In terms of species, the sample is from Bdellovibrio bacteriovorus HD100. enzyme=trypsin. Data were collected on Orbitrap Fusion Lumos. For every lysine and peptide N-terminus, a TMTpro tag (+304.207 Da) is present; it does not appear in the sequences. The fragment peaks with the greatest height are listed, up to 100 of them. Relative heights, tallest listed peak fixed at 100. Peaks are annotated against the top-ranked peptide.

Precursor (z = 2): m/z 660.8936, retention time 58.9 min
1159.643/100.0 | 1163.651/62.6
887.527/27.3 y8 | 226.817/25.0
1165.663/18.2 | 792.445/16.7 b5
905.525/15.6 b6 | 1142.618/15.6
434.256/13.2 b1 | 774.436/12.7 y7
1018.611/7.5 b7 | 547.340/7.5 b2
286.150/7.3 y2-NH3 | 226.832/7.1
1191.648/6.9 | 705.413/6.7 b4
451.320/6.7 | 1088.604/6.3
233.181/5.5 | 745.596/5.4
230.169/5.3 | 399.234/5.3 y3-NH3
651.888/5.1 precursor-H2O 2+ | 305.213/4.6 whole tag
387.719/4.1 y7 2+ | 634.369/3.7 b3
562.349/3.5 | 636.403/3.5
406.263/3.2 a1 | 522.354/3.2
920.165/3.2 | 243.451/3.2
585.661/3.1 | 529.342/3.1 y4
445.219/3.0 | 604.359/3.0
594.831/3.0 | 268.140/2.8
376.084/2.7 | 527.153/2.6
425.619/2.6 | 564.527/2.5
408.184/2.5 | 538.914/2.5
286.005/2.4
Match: EISASLIQR
Est. probability: 0.99
Next best: nothing close
Chemical formula: C51[13C]7H102N14[15N]2O18 | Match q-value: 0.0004 | Order not shown by the fragments: Q8-R9